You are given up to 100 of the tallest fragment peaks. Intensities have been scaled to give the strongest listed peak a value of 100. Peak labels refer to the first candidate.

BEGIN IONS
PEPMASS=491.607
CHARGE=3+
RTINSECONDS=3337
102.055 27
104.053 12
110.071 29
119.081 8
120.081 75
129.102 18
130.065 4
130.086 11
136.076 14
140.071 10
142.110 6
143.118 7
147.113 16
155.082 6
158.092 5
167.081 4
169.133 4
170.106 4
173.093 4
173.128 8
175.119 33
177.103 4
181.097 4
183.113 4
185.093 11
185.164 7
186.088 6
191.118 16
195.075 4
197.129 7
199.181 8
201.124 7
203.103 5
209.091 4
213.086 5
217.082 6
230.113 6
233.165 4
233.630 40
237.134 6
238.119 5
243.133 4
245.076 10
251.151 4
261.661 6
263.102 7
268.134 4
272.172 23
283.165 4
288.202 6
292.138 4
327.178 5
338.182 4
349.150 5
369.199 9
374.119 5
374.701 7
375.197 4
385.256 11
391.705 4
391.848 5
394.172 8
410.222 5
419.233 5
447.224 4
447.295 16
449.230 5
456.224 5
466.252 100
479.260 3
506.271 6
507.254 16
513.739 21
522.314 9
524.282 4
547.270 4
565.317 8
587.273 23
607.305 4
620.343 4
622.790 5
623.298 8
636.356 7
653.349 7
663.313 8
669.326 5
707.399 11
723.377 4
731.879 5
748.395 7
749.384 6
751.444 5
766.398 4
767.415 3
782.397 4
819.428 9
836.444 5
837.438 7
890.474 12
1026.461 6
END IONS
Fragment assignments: imm E at 102.055, imm H at 110.071, y1-17 at 158.092, y1 at 175.119, b2-17 at 209.091, y4^2 at 233.630, y5^2 at 283.165, int(PGH) at 292.138, y3 at 369.199, b4-17 at 394.172, y4-17 at 449.230, y4 at 466.252, b5-18 at 506.271, b5-17 at 507.254, b5 at 524.282, y5 at 565.317, b6-17 at 620.343, y6 at 636.356, y7 at 707.399, b7-18 at 748.395, b7-17 at 749.384, b7 at 766.398, b8-18 at 819.428, y8 at 836.444, b8 at 837.438, b9-18 at 890.474
Putative peptide: QPANILEAAVPGHR (0.99)
Theoretical neutral mass: 1471.7896 Da | Backbone bonds with an ion: 8 of 13 | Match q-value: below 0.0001
Probable co-eluting peptide: ETAFDEEMHLPR, 3+, precursor 492.23. Ions: y2 at 272.172, y3 at 385.256, y4 at 522.314, y6 at 782.397, y8 at 1026.461

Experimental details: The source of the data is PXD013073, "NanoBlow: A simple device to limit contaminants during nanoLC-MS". This sample is of Mus musculus origin. Sample conditions: material: brain tryptic digest; dose: 100 ng peptide injected. Protease: trypsin. For these measurements the instrument was Q Exactive and fragmentation was done by HCD.